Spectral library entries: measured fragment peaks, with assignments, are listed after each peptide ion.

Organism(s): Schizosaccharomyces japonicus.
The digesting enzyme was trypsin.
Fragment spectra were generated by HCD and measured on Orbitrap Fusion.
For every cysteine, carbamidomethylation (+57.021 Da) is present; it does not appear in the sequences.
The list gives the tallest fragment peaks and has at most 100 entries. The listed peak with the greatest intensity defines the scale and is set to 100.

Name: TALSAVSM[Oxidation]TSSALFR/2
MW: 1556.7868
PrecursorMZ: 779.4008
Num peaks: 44
100.67 5
100.68 6
106.04 5
108.50 6
141.37 6
173.09 7 b_2
173.13 10
173.46 42
173.48 49
183.11 8
258.88 8
269.09 11
313.15 11
345.12 13
426.23 15 b_5-H2O
444.24 12 b_5
491.27 8
499.73 9 y_9-NH3 2+
506.19 14
543.31 9 b_6
593.33 13 y_5
619.28 9
680.37 13 y_6
770.43 13
770.86 11
775.35 29
781.43 25 y_7
782.02 10
865.46 11
891.37 11
904.94 14
928.46 26 y_8
928.76 9
936.93 13
951.48 37
963.42 21
1015.49 100 y_9
1050.55 26 y_10-CH4SO
1051.53 10
1061.47 22
1114.55 40 y_10
1185.59 25 y_11
1215.62 10
1272.63 25 y_12
Estimated confidence: almost certain, 99%

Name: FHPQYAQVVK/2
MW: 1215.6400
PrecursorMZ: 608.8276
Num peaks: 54
103.61 2
103.62 3
103.72 1
103.73 1
110.07 2 immonium H
113.56 1
117.21 2
129.10 2 y_1-H2O
135.29 1
136.07 1 immonium Y
139.48 1
163.14 2
166.06 6
169.10 2
173.47 20
212.12 2
213.16 1
240.11 2
257.14 12 a_2
268.11 13
285.13 49 b_2
460.22 2 int(PQYA)
466.76 8 y_8 2+
473.30 2 y_4
526.78 2 y_9-NH3 2+
535.29 3 y_9 2+
535.80 3 y_9 2+ isotope
588.28 6 int(PQYAQ)
600.76 4
670.34 2
687.35 14 int(PQYAQV)
707.41 5 y_6
718.33 2
732.66 4
737.99 5
738.32 3
738.66 6
773.99 2
786.42 7
829.88 2
835.46 3 y_7
837.31 6
861.89 2
872.40 5 b_7
873.41 2
932.30 3
932.52 100 y_8
950.39 6
964.40 5
971.47 6 b_8
1002.02 2
1003.54 3
1049.47 2
1120.49 3
Estimated confidence: almost certain, 99%

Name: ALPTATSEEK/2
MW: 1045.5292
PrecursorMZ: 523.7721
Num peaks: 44
117.61 2
129.10 3 y_1-H2O
136.81 2
147.11 3 y_1
157.13 15 a_2
171.11 4 int(PT-CO)
173.46 3
173.48 6
185.13 5 b_2
185.16 5
198.07 3
199.11 6 int(PT)
202.47 2
213.16 7
239.93 2
258.14 2 y_2-H2O
268.94 2
276.15 5 y_2
307.14 2
312.12 6
345.65 2
376.23 2
379.71 4
411.19 3
422.71 5 y_8-H2O 2+
431.71 100 y_8 2+
492.23 4 y_4
569.26 4
587.26 3 int(PTATSE)
593.28 10 y_5
649.24 2
664.31 30 y_6
716.31 6
735.34 4
739.41 5
747.35 3 y_7-H2O
758.41 4
765.36 40 y_7
775.35 13
844.40 6 y_8-H2O
845.41 4
862.41 55 y_8
949.85 3
1002.51 3
Estimated confidence: almost certain, 99%

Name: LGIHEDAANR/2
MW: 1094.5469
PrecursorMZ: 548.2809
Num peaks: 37
103.04 2
105.30 2
105.34 3
110.07 7 immonium H
112.09 2 immonium R-NH3
116.75 2
117.33 3
117.64 3
126.37 3
128.89 2
173.47 15
175.12 22 y_1
224.94 3
231.11 4
255.11 4
273.12 7
321.29 4
393.26 9 a_4
406.68 100 y_7 2+
421.25 16 b_4
431.23 19 y_4
454.22 3 y_8-H2O 2+
463.22 13 y_8 2+
463.72 17
465.83 3
474.22 5
491.73 31 y_9 2+
530.37 4
531.21 4
539.27 20 prec-H2O 2+
546.26 30 y_5
550.30 8
665.32 8 b_6
675.30 67 y_6
812.35 55 y_7
879.40 4
982.45 5 y_9
Estimated confidence: almost certain, 99%

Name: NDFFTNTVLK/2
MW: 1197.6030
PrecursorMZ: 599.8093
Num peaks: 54
102.09 3
112.72 2
120.08 20 immonium F
124.61 2
147.11 7 y_1
154.95 3
159.09 7
167.04 4
173.46 11
173.48 51
175.14 3
184.07 8
185.05 5
202.08 18 a_2
212.07 5 b_2-H2O
230.08 40 b_2
260.20 10 y_2
267.15 6
298.16 14
318.11 4
332.13 5
342.11 5
359.14 5 b_3-H2O
359.27 5 y_3
360.12 7 b_3-NH3
377.15 39 b_3
446.20 5
447.26 28
460.31 6 y_4
545.28 6
547.78 5
574.35 19 y_5
581.41 9
582.40 6
593.27 4
633.33 12
658.38 6 y_6-NH3
675.40 79 y_6
690.36 18
692.35 7
774.24 5
777.39 26
779.38 6
792.27 10
804.46 5 y_7-H2O
822.47 100 y_7
887.33 7
905.35 13
951.51 7
969.54 63 y_8
1001.80 4
1002.16 5
1084.56 6 y_9
1094.56 15
Estimated confidence: almost certain, 99%